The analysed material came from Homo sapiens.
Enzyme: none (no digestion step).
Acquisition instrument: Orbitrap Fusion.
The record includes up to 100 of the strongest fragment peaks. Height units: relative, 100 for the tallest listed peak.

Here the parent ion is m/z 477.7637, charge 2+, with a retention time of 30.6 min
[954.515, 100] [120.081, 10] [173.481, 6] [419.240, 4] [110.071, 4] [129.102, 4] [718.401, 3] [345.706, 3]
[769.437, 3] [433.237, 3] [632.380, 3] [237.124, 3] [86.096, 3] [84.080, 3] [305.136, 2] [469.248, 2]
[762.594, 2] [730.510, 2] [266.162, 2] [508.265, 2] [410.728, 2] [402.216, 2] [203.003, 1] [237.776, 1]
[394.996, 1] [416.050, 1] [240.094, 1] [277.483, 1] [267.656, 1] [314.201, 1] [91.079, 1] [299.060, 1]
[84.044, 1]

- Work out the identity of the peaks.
  237.124 = y2 +FA, 632.380 = y6, 769.437 = y7 +H, 508.265 = b5, 718.401 = b7 +PI, 433.237 = b8^2+ +F, 305.136 = b3-H2O, 469.248 = precursor-NH3^2+, 954.515 = precursor, 84.044 = immonium Q-NH3, 84.080 = immonium K-NH3, 86.096 = immonium L/I, 110.071 = immonium H, 120.081 = immonium F

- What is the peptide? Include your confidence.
  GQHKGPIFA (99%)

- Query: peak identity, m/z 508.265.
  m/z 508.265, ion b5, the first 5 residues (GQHKG), charge 1+.

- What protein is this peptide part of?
  F-box-like/WD repeat-containing protein TBL1Y (TBL1Y, Q9BQ87), residues 273 to 281 (not unique: other genes encoding it, 2).

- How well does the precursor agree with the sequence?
  Against the calculated m/z of 477.7614, the error is +4.8 ppm.

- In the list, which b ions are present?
  b5, b7 and b8.